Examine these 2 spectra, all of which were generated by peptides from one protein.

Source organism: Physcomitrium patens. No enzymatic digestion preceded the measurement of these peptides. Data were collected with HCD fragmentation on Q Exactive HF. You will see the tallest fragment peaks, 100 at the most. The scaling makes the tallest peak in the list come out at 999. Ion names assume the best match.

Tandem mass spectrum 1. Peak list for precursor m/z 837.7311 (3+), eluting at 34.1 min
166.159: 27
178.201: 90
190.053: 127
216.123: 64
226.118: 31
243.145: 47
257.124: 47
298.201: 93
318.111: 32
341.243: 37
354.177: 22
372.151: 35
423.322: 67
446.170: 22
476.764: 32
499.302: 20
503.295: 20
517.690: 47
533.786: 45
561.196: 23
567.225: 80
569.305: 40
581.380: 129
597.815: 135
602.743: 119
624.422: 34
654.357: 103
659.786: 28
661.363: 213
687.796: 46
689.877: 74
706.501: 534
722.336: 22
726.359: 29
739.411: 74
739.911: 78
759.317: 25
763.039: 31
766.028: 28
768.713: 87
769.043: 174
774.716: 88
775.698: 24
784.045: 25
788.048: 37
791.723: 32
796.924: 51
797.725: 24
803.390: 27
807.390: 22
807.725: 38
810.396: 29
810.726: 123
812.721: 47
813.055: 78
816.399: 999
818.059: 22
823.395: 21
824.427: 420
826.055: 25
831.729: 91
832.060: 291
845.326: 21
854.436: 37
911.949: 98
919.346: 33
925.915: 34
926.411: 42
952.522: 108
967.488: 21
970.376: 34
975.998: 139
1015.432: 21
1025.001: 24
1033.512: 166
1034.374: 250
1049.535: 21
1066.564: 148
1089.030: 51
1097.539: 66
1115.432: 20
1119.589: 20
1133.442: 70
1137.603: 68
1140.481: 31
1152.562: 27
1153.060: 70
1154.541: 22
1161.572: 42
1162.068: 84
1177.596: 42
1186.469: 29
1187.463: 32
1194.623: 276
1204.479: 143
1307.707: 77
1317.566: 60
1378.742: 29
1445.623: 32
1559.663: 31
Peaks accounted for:
ion	m/z
precursor-CH4SO+++	816.399
y8	824.427
precursor-NH3+++	832.060
y12	1194.623
b8	1034.374
y7	661.363
y20++	1033.512
y10	1066.564
b10	1204.479
y19++	975.998
y12++	597.815
b1	190.053
b10++	602.743
y9	952.522
y13++	654.357
y18++	911.949
precursor-H2O+++	831.729
y22+++	774.716
y22++ 13C	1162.068
b9++	567.225
y15++ 13C	739.911
y13	1307.707
y14++	689.877
y15++	739.411
b9	1133.442
y22-NH3++	1153.060
y11	1137.603
y21++	1097.539
b11	1317.566
y16++	796.924
y21-NH3++	1089.030
y5-H2O++	243.145
b8++	517.690
internal QQ	257.124
b12++	687.796
y10++	533.786
y12-NH3	1177.596
y22++	1161.572
b16++ 13C	926.411
y11++	569.305
y17++	854.436
internal QQD	372.151
b8-CH4SO	970.376
b16++	925.915
b7	919.346
b13	1445.623
y9++	476.764
b2	318.111
b10-NH3	1187.463
b10-CH4SO	1140.481
b14	1559.663
y14	1378.742
b10-H2O	1186.469
y22-H2O++	1152.562
y20-NH3++	1025.001
b4	561.196
b3	446.170
y19-NH3++	967.488
y10-NH3	1049.535
y5	503.295
b9-H2O	1115.432
y11-H2O	1119.589
Candidates, best first:
- (ac)-M(ox)QQDKDDDVALGANKYGTRSALG, probability 99%

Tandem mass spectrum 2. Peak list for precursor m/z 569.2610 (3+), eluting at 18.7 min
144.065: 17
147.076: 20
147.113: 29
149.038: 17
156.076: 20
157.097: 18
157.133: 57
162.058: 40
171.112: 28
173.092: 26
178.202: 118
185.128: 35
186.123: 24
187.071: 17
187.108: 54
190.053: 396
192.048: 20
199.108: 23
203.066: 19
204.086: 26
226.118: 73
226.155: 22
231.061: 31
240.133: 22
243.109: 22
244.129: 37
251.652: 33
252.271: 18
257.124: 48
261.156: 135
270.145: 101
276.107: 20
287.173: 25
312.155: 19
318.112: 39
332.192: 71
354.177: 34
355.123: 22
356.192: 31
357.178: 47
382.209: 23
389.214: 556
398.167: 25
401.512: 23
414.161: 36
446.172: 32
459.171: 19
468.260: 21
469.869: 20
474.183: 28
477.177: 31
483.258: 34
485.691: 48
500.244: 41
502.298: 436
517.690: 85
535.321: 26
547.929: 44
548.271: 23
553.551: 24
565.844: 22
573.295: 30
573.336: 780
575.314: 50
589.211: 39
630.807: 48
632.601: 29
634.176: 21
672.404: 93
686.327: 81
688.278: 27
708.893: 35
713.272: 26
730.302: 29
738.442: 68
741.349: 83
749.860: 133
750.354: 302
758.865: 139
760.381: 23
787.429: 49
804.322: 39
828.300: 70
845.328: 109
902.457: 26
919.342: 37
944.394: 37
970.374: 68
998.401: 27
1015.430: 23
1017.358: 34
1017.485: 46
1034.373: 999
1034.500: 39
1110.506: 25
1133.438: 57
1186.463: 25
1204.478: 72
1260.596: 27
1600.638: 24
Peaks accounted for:
ion	m/z
b8	1034.373
y6	573.336
y4	389.214
y5	502.298
b1	190.053
y14-NH3++	750.354
y14++	758.865
y2	261.156
y14-H2O++	749.860
y7	672.404
b8++	517.690
y13-NH3++	686.327
b10	1204.478
y3	332.192
b8-CH4SO	970.374
b9	1133.438
internal AL-CO	157.133
y8	787.429
internal QQ	257.124
y12++	630.807
y10	1017.485
precursor-CH4SO+++	547.929
y10-H2O++	500.244
a1	162.058
b6	804.322
b2	318.112
b7	919.342
y2-NH3	244.129
internal AL	185.128
y5++	251.652
b3	446.172
internal DD	231.061
internal LGAN	356.192
y11++	573.295
y1	147.113
internal DKDD	474.183
internal VA	171.112
y12	1260.596
y9	902.457
b10-H2O	1186.463
y6++	287.173
internal GAN	243.109
internal DD-CO	203.066
Candidates, best first:
- (ac)-M(ox)QQDKDDDVALGANK, probability 99%

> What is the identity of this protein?
Uncharacterized protein (LOC112281367, A9SPX3).

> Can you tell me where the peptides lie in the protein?
MQQDKDDDVALGANK (1-15), MQQDKDDDVALGANKYGTRSALG (1-23).

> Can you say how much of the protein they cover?
The sequence coverage is 23 of 289 residues, equal to 8%.